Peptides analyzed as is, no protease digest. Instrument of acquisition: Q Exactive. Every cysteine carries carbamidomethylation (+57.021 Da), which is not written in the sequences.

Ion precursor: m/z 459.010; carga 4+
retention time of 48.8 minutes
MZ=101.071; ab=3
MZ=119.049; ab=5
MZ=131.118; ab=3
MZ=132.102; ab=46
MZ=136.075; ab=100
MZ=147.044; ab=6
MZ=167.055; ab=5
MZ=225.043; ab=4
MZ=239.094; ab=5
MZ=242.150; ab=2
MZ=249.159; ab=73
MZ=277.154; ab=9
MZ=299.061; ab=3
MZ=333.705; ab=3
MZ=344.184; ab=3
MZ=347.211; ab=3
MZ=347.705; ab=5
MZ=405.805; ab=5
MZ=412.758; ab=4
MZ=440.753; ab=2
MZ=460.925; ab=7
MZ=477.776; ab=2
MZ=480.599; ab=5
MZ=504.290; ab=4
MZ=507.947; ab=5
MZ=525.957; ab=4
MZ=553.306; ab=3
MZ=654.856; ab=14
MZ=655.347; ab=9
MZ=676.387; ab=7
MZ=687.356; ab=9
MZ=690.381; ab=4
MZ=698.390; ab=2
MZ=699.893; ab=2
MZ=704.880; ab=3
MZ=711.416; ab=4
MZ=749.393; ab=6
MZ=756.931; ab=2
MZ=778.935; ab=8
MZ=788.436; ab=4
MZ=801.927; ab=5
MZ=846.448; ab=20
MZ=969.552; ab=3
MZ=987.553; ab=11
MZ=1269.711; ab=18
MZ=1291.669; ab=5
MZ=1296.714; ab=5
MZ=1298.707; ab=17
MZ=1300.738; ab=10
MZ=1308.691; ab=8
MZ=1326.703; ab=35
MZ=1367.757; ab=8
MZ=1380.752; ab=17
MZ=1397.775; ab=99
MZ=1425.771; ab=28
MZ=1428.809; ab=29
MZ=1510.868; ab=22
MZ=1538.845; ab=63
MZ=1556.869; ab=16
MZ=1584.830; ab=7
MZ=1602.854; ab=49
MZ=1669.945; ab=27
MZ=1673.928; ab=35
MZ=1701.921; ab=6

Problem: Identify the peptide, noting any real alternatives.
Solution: YIQQVRKAPSGRMSVL
Certainty: confident, 99%

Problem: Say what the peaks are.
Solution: immonium Q = 101.071, y1 = 132.102, immonium Y = 136.075, int(IQ) = 242.150, a2 = 249.159, b2 = 277.154, y7 = 749.393, y14^2+ = 778.935, b6 = 788.436, b14^2+ = 801.927, y8 = 846.448, b8-H2O = 969.552, y12 = 1300.738, b12-NH3 = 1367.757, y13 = 1428.809, y14-H2O = 1538.845, y14 = 1556.869, b14-H2O = 1584.830, b14 = 1602.854, y15 = 1669.945, a15 = 1673.928, b15 = 1701.921